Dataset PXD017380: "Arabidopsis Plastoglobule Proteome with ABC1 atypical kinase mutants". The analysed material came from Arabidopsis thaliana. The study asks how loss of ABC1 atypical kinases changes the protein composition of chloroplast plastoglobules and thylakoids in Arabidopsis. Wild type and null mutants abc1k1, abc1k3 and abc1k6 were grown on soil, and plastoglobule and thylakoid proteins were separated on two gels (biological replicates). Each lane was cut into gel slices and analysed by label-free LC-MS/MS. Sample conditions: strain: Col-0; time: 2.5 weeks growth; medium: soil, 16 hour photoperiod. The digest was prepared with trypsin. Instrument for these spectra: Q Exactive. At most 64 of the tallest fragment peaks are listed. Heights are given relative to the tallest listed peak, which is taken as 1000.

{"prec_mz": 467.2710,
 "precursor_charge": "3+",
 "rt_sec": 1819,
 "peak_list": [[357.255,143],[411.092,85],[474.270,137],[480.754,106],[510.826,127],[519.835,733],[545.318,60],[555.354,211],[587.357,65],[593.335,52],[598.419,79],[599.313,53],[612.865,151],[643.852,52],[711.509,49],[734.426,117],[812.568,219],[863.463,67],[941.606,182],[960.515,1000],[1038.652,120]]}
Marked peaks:
mz,ion
474.270,y4
480.754,y8^2
587.357,y5
593.335,y10^2
643.852,y11^2
734.426,y6
863.463,y7
960.515,y8
Putative peptide: ITPKPEFIEGIR
Match probability: 99%
Formula: C65H106N16O18
Monoisotopic mass: 1398.7871 Da
Error: +2.9 ppm
Measured neutral mass: 1398.791 Da
Stretches of unproven order: P3-K4, E9-R12